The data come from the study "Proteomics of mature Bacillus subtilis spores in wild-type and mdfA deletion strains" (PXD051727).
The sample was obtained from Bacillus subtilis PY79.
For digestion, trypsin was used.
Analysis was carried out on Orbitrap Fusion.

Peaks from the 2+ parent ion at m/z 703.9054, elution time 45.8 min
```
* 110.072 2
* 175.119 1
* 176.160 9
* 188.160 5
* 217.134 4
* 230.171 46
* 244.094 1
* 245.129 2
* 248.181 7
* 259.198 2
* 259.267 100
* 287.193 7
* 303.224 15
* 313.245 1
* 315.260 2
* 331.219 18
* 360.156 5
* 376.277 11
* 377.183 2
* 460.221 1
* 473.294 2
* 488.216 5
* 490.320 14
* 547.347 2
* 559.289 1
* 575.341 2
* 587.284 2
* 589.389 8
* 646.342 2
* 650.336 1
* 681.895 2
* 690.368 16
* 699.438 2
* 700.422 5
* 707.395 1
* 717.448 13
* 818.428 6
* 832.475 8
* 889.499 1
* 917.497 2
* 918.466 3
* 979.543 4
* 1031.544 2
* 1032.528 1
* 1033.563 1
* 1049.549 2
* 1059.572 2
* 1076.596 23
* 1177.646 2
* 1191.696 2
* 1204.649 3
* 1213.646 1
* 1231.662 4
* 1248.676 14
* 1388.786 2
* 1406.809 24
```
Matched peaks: y1 (376.277), y2 (490.320), y3 (589.389), y4 (717.448), y5 (832.475), y6 (979.543), y7 (1076.596), b1 (331.219), b3 (575.341), b4 (690.368), b5 (818.428), b6 (917.497), b7 (1031.544), y2-NH3 (473.294), y4-H2O (699.438), y4-NH3 (700.422), y7-NH3 (1059.572), a1 (303.224), a3 (547.347), a6 (889.499), precursor (1406.809), internal-PFD (360.156), internal-PFDQ (488.216), internal-PFDQV (587.284), cleaved tag (230.171)
Candidate sequences:
* (+229.16)-TPFDQVNK(+229.16) [confident, 99%]
Elemental formula: C58[13C]8H105N13[15N]2O18
Error: -0.6 ppm
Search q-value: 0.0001
Protein's organism: Bacillus subtilis
Measured neutral mass: 1405.796 Da
Order taken from the database: none